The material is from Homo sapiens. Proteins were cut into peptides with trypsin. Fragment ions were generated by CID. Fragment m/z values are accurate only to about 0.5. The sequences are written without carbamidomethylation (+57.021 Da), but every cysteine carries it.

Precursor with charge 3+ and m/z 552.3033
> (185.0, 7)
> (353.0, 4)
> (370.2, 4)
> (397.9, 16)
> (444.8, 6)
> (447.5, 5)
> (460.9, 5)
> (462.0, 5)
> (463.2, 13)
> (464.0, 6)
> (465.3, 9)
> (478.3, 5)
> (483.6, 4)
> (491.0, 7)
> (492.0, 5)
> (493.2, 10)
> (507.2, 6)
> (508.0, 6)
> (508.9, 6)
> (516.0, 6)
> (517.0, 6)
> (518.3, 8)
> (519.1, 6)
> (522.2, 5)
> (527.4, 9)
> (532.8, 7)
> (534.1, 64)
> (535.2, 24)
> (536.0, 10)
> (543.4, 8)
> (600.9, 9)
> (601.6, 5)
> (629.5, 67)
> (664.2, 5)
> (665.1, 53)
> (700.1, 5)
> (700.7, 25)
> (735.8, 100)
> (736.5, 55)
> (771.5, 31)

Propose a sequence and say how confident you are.
IAAAAGFSDIIHELAR [99%]

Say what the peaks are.
516.0 b11 2+
527.4 y9 2+
600.9 y10 2+
629.5 y11 2+
665.1 y12 2+
700.7 y13 2+
735.8 y14 2+
771.5 y15 2+

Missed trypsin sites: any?
Zero.

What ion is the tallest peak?
The peak at m/z 735.8 is y14 2+: the last 14 residues (AAAGFSDIIHELAR), charge 2+.